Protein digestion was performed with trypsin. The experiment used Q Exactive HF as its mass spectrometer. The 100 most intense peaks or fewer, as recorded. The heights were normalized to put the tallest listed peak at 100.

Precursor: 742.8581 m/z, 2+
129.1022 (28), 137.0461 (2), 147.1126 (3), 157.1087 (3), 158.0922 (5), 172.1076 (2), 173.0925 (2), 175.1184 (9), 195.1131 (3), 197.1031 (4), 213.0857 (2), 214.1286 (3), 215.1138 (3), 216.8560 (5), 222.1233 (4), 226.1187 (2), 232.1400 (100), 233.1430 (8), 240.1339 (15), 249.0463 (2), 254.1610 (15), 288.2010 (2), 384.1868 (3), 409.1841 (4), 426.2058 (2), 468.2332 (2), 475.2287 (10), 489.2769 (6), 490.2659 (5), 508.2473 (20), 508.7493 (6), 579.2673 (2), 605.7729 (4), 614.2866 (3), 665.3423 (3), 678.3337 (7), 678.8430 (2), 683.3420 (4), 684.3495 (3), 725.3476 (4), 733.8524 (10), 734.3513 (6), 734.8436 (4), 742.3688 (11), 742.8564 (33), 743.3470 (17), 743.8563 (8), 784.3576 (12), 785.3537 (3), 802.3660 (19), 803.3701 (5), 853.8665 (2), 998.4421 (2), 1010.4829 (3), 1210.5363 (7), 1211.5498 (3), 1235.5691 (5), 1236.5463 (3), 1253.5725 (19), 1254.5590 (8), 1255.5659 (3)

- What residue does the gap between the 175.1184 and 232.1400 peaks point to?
  Delta = 57.0216; match: glycine (G) (residue mass 57.0215).

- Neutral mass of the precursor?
  1483.702 Da, from (m/z − 1.00728) × 2.

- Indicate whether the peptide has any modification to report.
  No, none.

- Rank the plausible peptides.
  EKPDGRPTEGADGR, probability 99%

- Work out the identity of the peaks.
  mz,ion
232.1400,y2
742.8564,precursor++
508.2473,y10++
1253.5725,b12
802.3660,y8
254.1610,int. RP
240.1339,b2-H2O
784.3576,y8-H2O
475.2287,y5
733.8524,precursor-H2O++
175.1184,y1
233.1430,y2 iso1
1210.5363,y12-NH3
678.3337,y13++
508.7493,y10++ iso1
734.3513,precursor-H2O++ iso1
158.0922,y1-NH3
803.3701,y8 iso1
1235.5691,b12-H2O
683.3420,b6
605.7729,y12-NH3++
1211.5498,y12-NH3 iso1
215.1138,y2-NH3
614.2866,y12++
1010.4829,b9
785.3537,y8-H2O iso1
157.1087,y1-H2O
214.1286,y2-H2O
1236.5463,b12-NH3
684.3495,b6 iso1
426.2058,int. PDGR
213.0857,int. PD

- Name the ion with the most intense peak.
  m/z 232.1400 is assigned as y2, that is, the last 2 residues (GR), charge 1+.

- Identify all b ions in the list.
  b6, b9 and b12.

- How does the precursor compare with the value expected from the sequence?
  The error is +0.1 ppm relative to the theoretical m/z of 742.8580.

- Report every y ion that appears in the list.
  y1, y2, y5, y8, y10, y12 and y13.